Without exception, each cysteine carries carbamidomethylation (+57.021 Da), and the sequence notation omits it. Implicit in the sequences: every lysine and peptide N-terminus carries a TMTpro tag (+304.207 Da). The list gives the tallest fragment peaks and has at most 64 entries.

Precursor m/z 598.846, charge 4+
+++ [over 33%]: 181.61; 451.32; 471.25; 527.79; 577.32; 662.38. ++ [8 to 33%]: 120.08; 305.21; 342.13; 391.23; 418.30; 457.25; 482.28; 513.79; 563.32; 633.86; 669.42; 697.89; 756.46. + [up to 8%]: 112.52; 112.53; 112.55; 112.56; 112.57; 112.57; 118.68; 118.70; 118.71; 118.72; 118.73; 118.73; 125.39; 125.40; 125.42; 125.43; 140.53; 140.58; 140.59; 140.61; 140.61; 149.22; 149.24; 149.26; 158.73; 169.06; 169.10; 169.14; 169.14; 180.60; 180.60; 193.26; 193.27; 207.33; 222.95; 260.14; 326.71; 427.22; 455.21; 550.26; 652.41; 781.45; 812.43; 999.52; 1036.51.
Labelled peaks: immonium F at 120.08, tag ion at 305.21, b(3)++ at 326.71, b(4)++ at 391.23, b(1)+ at 418.30, y(1)+ at 451.32, b(5)++ at 471.25, b(6)++ at 527.79, b(7)++ at 577.32, b(8)++ at 633.86, b(3)+ at 652.41, b(9)++ at 662.38, y(3)+ at 669.42, b(10)++ at 697.89, y(4)+ at 756.46, b(4)+ at 781.45
Best hit: IPHECLVIGALESAFK, probability 99%
Monoisotopic mass: 2391.3481 Da; Share of listed intensity explained: 52%; Bond coverage: 12 of 15; Taxon: Homo sapiens; Measured neutral mass: 2391.355 Da

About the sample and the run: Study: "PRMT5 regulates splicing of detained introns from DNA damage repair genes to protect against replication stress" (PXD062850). Species sampled: Homo sapiens. Urea lysis, reduction and alkylation, chloroform-methanol precipitation, LysC/trypsin digestion, TMT labelling, basic pH reversed-phase fractionation (96 concatenated to 24, 12 analysed), LC-MS/MS on Orbitrap Eclipse. Sample conditions: material: Merkel cell carcinoma cells. The digestion used trypsin. Instrument = Orbitrap Eclipse; fragmentation = HCD.